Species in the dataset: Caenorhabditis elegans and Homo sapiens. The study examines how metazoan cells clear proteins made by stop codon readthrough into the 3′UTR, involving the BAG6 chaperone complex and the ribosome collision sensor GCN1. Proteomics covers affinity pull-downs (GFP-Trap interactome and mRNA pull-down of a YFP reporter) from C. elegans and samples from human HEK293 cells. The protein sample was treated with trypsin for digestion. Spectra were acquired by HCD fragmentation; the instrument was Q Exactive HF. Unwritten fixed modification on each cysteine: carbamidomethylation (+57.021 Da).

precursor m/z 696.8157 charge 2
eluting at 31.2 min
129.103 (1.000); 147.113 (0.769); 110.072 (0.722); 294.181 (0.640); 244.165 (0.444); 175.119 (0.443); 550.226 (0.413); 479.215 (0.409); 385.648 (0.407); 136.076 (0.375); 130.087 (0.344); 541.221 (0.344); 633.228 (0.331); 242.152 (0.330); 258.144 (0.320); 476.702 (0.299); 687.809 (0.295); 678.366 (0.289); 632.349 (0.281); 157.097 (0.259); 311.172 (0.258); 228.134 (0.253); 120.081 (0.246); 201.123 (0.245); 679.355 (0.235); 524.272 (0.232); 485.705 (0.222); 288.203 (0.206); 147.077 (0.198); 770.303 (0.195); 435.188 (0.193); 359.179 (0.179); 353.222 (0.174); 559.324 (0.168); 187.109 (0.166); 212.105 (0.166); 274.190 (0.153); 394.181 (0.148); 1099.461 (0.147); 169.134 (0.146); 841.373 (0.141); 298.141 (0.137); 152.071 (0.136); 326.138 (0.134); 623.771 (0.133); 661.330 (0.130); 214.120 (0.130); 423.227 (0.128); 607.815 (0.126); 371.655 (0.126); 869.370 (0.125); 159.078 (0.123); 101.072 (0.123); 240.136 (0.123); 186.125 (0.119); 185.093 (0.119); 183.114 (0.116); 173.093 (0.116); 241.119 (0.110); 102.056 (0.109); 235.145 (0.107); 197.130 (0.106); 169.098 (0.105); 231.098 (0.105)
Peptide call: unidentified